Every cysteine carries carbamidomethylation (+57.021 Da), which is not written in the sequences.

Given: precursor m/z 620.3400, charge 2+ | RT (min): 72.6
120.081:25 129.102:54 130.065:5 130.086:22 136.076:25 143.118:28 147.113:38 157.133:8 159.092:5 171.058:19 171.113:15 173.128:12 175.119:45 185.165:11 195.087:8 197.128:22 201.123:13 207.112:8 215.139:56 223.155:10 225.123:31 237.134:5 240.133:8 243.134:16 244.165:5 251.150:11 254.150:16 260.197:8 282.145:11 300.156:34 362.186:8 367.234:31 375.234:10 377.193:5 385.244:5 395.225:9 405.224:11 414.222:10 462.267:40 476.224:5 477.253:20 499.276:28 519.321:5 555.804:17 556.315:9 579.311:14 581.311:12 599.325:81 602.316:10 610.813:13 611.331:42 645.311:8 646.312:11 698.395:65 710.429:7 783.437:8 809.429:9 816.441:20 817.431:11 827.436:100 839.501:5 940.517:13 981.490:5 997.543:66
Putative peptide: ELGIQ(+0.98)VHSVTR - 0.90
PTMs: deamidation on Q5
Calculated mass: 1238.6619 Da
Error: +2.9 ppm
Intensity explained: 58%
Bond coverage: 8 of 10
Organism: Homo sapiens
Precursor neutral mass: 1238.665 Da
Order not fixed by the main ion series: E1-L2, V9-T10
Assignments: 143.12 is int LG-28, 171.11 is int LG, 173.13 is int VT-28, 175.12 is y1, 201.12 is int VT, 215.14 is a2, 225.12 is b2-18, 237.13 is int VH, 243.13 is b2, 282.15 is b3-18, 300.16 is b3, 375.23 is y3, 395.23 is b4-18, 414.22 is y7(2+), 462.27 is y4, 499.28 is y9(2+), 581.31 is y5-18, 599.33 is y5, 611.33 is prec-18(2+), 698.40 is y6, 809.43 is y7-18, 827.44 is y7, 940.52 is y8, 997.54 is y9

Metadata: Organism(s): Homo sapiens. Conditions of this sample: run type: fraction series; strain: HEK293; material: cells; dose: 250 µg peptide; fraction: 06. Proteins were cut into peptides with trypsin. The fragments were produced by HCD.